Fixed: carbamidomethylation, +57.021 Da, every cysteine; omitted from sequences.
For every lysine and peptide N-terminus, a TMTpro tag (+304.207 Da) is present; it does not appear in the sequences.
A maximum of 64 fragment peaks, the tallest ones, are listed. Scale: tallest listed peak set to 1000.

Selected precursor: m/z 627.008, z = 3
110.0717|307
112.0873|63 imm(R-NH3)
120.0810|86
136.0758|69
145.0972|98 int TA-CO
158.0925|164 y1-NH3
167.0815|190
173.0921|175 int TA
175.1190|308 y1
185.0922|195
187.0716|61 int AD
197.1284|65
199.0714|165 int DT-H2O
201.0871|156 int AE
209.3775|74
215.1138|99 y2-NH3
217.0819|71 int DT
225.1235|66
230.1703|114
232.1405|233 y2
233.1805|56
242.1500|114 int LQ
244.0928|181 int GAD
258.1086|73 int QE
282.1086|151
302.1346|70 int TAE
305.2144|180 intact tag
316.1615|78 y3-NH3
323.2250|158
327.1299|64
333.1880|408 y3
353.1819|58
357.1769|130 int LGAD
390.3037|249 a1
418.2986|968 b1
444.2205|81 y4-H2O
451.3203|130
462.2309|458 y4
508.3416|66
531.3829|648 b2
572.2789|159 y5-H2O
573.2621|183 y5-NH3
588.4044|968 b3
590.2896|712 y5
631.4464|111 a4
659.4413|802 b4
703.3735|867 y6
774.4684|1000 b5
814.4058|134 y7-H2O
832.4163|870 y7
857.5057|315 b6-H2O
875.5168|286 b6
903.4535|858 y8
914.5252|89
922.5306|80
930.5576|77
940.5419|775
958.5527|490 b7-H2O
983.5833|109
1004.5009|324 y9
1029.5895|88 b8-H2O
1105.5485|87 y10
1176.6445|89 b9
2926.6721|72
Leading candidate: ILGADTTAELQETGR
Confidence: very high, 99%
Theoretical neutral mass: 1878.0019 Da
Bonds covered: 14 of 14
Source protein: ATP synthase subunit alpha (ATP5F1A, A0A9F2WLS9)
Location: 59-73
Observed mass: 1878.002 Da
Order not fixed by the main ion series: none

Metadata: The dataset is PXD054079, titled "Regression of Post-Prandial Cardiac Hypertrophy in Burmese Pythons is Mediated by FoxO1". organism=Python bivittatus. The sample: material: heart ventricle tissue; mixed: pooled feeding timepoints (TMT multiplex). Protease for the digest: trypsin. Instrument = Q Exactive HF-X. The software merged each recognised isotope cluster into one peak at charge 1.